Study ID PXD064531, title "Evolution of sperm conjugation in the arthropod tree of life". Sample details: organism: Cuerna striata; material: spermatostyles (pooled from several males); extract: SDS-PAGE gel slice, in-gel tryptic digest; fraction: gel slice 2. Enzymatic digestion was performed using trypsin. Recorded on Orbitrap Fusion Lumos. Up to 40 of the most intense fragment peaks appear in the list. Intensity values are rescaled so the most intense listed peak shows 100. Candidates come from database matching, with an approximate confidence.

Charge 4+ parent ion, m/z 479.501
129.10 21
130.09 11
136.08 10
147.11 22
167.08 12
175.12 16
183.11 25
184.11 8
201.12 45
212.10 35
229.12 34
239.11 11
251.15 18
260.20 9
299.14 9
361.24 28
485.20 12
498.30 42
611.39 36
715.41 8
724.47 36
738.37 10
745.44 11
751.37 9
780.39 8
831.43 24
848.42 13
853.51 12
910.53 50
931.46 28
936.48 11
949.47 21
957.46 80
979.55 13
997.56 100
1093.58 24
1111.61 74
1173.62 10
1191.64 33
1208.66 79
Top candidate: KHLEINPDHPVMDTLR (low) / VEVNLENLMSSLPNDLK (very low)
The fragments do not clearly separate these candidates.
Annotation for the first candidate:
mz,ion
175.12,y1 +R
831.43,y7
Another precursor seems to contribute: IDPNSGELLHTLK, 3+, precursor 479.60. Ions: y1 147.11, b2 229.12, y2 260.20, y3 361.24, y4 498.30, y5 611.39, y6 724.47, y8 910.53, y9 997.56, y10 1111.61, y11 1208.66